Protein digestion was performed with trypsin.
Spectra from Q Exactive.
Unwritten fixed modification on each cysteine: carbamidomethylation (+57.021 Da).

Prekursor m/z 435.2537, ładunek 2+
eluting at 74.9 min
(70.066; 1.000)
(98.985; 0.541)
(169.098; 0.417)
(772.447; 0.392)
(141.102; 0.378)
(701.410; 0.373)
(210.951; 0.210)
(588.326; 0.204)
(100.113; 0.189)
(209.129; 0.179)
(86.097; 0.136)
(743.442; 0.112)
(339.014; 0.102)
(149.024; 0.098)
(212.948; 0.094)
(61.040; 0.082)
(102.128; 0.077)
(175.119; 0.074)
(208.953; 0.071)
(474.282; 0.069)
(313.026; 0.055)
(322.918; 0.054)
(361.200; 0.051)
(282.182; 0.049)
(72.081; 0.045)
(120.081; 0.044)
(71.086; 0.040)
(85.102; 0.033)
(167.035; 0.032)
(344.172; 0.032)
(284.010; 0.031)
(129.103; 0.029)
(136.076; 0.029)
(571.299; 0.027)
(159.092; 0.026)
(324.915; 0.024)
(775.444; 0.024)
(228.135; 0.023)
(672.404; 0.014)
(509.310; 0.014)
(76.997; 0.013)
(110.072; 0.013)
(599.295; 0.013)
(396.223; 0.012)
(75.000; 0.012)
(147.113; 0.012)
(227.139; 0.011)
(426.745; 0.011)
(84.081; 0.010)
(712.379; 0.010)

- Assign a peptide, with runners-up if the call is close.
  PALNLWR
Confidence: 0.99

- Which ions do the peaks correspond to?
  70.066 imm(P) | 169.098 b2 | 772.447 y6 | 141.102 a2 | 701.410 y5 | 588.326 y4 | 86.097 imm(L/I) | 175.119 y1 | 474.282 y3 | 361.200 y2 | 282.182 b3 | 344.172 y2-NH3 | 571.299 y4-NH3 | 159.092 imm(W) | 228.135 int LN | 509.310 b5 | 396.223 b4 | 426.745 p-NH3^2+

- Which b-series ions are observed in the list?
  b2, b3, b4 and b5.